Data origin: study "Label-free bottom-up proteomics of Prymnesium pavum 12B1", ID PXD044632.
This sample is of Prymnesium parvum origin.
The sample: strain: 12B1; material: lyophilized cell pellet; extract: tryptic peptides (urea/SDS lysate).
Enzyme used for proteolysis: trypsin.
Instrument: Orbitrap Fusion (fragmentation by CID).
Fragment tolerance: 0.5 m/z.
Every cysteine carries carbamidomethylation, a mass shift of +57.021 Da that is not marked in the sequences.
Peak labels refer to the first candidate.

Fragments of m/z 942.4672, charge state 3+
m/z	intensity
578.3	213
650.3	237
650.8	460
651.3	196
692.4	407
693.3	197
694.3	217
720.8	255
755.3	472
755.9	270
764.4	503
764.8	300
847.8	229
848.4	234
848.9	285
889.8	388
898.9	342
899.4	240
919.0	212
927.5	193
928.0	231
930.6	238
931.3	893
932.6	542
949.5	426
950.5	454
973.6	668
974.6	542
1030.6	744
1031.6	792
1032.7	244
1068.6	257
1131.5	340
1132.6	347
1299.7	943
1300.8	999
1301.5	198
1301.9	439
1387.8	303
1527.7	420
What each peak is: 650.3 -> y13++ | 692.4 -> y6 | 693.3 -> y6 M+1 | 694.3 -> y14++ | 720.8 -> b12++ | 764.4 -> b13++ | 848.4 -> b15++ | 898.9 -> b16++ | 949.5 -> b8 | 973.6 -> y9 | 1030.6 -> y10 | 1131.5 -> y11 | 1299.7 -> y13
Best hit: [Formyl]-IFLHHSSVPYTESPATGPAITESEVK
Conf.: unlikely, 35%
Precursor neutral mass: 2824.380 Da